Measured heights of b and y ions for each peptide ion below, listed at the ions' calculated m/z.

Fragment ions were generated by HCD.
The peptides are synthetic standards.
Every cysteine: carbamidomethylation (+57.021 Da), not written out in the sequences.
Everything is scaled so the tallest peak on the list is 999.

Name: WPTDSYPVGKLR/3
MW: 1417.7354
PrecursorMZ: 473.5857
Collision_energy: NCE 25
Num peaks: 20
175.119 20 y1+
237.163 30 y4++
284.139 30 b2+
288.203 20 y2+
335.224 260 y6++
416.298 10 y3+
416.756 70 y7++
460.272 90 y8++
473.319 380 y4+
517.785 230 y9++
568.309 260 y10++
572.388 90 y5+
587.246 40 b5+
616.835 999 y11++
669.441 250 y6+
750.309 90 b6+
832.504 20 y7+
919.536 20 y8+
1034.563 20 y9+
1135.611 20 y10+

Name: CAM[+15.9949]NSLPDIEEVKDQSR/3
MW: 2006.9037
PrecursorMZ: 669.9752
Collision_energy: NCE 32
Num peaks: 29
175.119 50 y1+
232.075 190 b2+
262.151 30 y2+
317.169 30 y5++
366.704 30 y6++
379.110 120 b3+
390.210 140 y3+
431.225 30 y7++
493.153 30 b4+
495.746 30 y8++
505.237 150 y4+
552.288 170 y9++
580.185 30 b5+
609.802 50 y10++
633.331 220 y5+
658.328 999 y11++
693.269 30 b6+
714.870 200 y12++
732.400 150 y6+
758.386 110 y13++
815.408 130 y14++
861.442 150 y7+
888.925 70 y15++
905.349 20 b8+
924.444 10 y16++
990.485 160 y8+
1103.569 80 y9+
1218.596 70 y10+
1315.649 350 y11+

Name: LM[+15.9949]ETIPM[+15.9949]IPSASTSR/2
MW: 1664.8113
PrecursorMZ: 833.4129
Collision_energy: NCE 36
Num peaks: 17
175.119 91 y1+
261.127 757 b2+
363.199 30 y3+
390.169 272 b3+
450.231 61 y4+
491.217 272 b4+
521.268 30 y5+
531.766 91 y10++
608.300 30 y6+
703.353 30 y13++
705.353 848 y7+
818.437 182 y8+
965.472 61 y9+
1062.525 999 y10+
1175.609 61 y11+
1276.657 30 y12+
1405.699 61 y13+

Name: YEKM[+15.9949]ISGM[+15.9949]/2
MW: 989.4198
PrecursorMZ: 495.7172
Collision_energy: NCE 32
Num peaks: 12
166.053 999 y1+
223.075 460 y2+
293.113 140 b2+
310.107 210 y3+
421.208 90 b3+
423.191 50 y4+
568.244 110 b4+
570.226 20 y5+
681.328 100 b5+
698.321 320 y6+
768.360 30 b6+
827.364 150 y7+

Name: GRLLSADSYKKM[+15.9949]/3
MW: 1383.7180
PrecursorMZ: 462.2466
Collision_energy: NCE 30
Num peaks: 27
166.053 190 y1+
214.130 90 b2+
264.169 100 b5++
293.157 270 y4++
294.148 320 y2+
299.687 60 b6++
327.214 250 b3+
336.673 979 y5++
357.201 80 b7++
394.186 310 y6++
422.243 500 y3+
429.705 80 y7++
440.298 549 b4+
473.221 80 y8++
482.248 60 b9++
527.330 809 b5+
585.307 380 y4+
586.305 160 y10++
598.367 509 b6+
610.343 150 b11++
672.339 519 y5+
713.394 999 b7+
787.365 290 y6+
800.426 240 b8+
858.403 100 y7+
945.435 110 y8+
963.489 90 b9+

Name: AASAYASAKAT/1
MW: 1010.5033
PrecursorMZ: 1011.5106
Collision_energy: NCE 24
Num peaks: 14
301.151 30 b4+
319.198 120 y3+
390.235 90 y4+
464.214 110 b5+
477.267 180 y5+
535.251 150 b6+
548.304 130 y6+
622.283 150 b7+
693.320 280 b8+
711.367 70 y7+
782.404 30 y8+
821.415 270 b9+
869.436 40 y9+
892.452 999 b10+

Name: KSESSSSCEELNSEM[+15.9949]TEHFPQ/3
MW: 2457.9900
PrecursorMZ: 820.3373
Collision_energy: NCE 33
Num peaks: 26
147.076 410 y1+
173.092 120 b3++
216.134 20 b2+
244.129 999 y2+
329.153 20 y5++
345.177 60 b3+
391.198 150 y3+
432.209 60 b4+
491.693 20 b9++
519.241 90 b5+
528.257 110 y4+
556.214 70 b10++
606.273 90 b6+
657.299 60 y5+
693.305 130 b7+
713.294 30 b13++
758.347 90 y6+
853.336 160 b8+
905.382 90 y7+
982.378 180 b9+
1034.425 30 y8+
1111.421 310 b10+
1121.457 60 y9+
1122.439 30 y19++
1224.505 70 b11+
1235.500 60 y10+

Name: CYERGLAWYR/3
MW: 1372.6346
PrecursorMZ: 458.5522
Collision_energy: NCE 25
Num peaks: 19
175.119 210 y1+
262.634 50 y3++
298.153 120 y4++
305.126 40 b4++
324.101 50 b2+
333.637 60 b5++
338.182 320 y2+
390.179 120 b6++
425.697 50 b7++
461.256 180 y7++
524.262 549 y3+
525.778 999 y8++
595.299 549 y4+
607.309 759 y9++
666.266 90 b5+
708.383 20 y5+
765.404 40 y6+
779.350 100 b6+
850.388 80 b7+

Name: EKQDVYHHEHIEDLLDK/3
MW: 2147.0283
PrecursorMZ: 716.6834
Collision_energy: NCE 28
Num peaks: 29
147.113 428 y1+
258.145 143 b2+
262.140 500 y2+
375.224 143 y3+
386.203 214 b3+
488.308 357 y4+
491.764 143 y8++
501.230 143 b4+
519.244 71 b8++
583.765 71 b9++
600.299 71 b5+
603.335 71 y5+
624.815 500 y10++
652.294 143 b10++
693.344 357 y11++
708.836 285 b11++
732.377 143 y6+
774.876 571 y12++
824.410 428 y13++
830.871 285 b13++
845.461 214 y7+
881.923 856 y14++
887.413 214 b14++
900.421 285 b7+
943.955 143 b15++
945.953 999 y15++
982.520 214 y8+
1001.469 285 b16++
1111.563 143 y9+

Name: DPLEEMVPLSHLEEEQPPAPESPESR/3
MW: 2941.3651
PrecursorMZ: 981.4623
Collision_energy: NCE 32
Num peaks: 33
175.119 60 y1+
213.087 170 b2+
262.151 130 y2+
326.171 230 b3+
401.190 150 y7++
455.214 220 b4+
485.235 40 y9++
488.246 70 y4+
533.762 859 y10++
575.278 180 y5+
584.256 280 b5+
704.321 30 y6+
715.297 230 b6+
801.374 460 y7+
814.365 190 b7+
872.411 110 y8+
916.427 20 y16++
969.464 440 y9+
1065.011 190 y19++
1066.516 999 y10+
1114.545 40 y20++
1180.065 20 y21++
1194.575 70 y11+
1244.587 30 y22++
1276.597 30 b23++
1309.108 50 y23++
1323.618 70 y12+
1361.677 20 b12+
1452.660 60 y13+
1581.703 60 y14+
1694.787 40 y15+
1748.805 50 b15+
1876.863 60 b16+

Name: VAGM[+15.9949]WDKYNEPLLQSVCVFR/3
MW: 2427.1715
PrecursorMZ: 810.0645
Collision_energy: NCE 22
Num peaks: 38
171.113 55 b2+
175.119 66 y1+
228.134 22 b3+
322.187 99 y2+
375.170 77 b4+
421.256 55 y3+
448.226 99 y7++
504.768 88 y8++
541.242 33 b9++
561.249 33 b5+
581.286 307 y4+
605.763 209 b10++
609.837 626 y10++
654.290 450 b11++
674.358 22 y11++
676.276 44 b6+
680.355 241 y5+
710.832 428 b12++
767.387 999 y6+
831.403 176 b14++
874.919 77 b15++
895.445 900 y7+
924.453 11 b16++
934.472 44 y15++
967.434 33 b8+
1008.530 351 y8+
1027.512 77 y16++
1054.003 11 b18++
1081.477 66 b9+
1121.614 88 y9+
1127.537 22 b19++
1129.540 99 y18++
1165.059 22 y19++
1210.520 406 b10+
1218.666 198 y10+
1347.709 11 y11+
1420.657 99 b12+
1533.741 55 b13+

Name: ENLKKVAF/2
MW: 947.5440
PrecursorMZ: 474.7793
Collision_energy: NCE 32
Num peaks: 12
166.086 999 y1+
237.123 410 y2+
244.093 629 b2+
353.237 120 y6++
357.177 250 b3+
392.240 90 b7++
464.287 390 y4+
592.382 440 y5+
613.367 100 b5+
705.466 450 y6+
712.435 210 b6+
783.472 110 b7+

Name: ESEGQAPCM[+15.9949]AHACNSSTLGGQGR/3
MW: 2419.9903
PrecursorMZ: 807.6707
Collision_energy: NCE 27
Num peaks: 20
217.082 30 b2+
346.124 20 b3+
474.242 50 y5+
531.205 30 b5+
587.326 20 y6+
602.242 60 b6+
672.807 20 y13++
688.374 20 y7+
708.326 20 y14++
775.406 20 y8+
781.844 20 y15++
861.859 40 y16++
910.385 999 y17++
945.904 430 y18++
1009.933 20 y19++
1038.444 140 y20++
1102.965 40 y21++
1136.511 20 y11+
1207.548 20 y12+
1344.607 10 y13+